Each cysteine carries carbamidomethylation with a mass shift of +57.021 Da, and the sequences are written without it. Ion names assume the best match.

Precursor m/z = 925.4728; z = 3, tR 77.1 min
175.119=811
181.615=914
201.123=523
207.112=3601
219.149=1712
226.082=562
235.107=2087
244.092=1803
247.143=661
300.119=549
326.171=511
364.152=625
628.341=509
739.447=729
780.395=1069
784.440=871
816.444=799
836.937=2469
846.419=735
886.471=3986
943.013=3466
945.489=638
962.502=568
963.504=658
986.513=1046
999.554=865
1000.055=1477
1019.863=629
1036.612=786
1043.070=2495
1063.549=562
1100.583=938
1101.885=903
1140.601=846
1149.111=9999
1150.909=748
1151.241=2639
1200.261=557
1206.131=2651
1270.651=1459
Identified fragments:
y20^2: 1149.111
y15^2: 886.471
a2: 207.112
y16^2: 943.013
y21^2: 1206.131
y18^2: 1043.070
y14^2: 836.937
b2: 235.107
EN internal: 244.092
y17^2 isotope: 1000.055
y22^2: 1270.651
y13^2: 780.395
y19^2: 1100.583
y6: 784.440
y17^2: 999.554
y20-NH3^2: 1140.601
y1: 175.119
b3: 364.152
EN-H2O internal: 226.082
PDS internal: 300.119
SL internal: 201.123
y5: 628.341
Top candidate: AYENPDSLLVLTQ[Deamidated]IVMSDRPVQER
Reliability: very likely
Not ruled out: none
Elemental formula: C120H196N32O41S
Intensity explained: 73%
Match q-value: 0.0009
Measured neutral mass: 2773.397 Da
Stretches of unproven order: A1-Y2, T12-D18, P20-E23

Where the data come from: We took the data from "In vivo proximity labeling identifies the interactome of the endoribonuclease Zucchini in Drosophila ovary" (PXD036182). The sample analysed here came from Drosophila melanogaster. Experimental condition: material: ovary; genotype: transgenic Zucchini-TurboID; treatment: bait: Zucchini-TurboID; extract: streptavidin-enriched biotinylated peptides. Peptides were produced with trypsin as the protease. Data were collected with HCD fragmentation on Orbitrap Eclipse.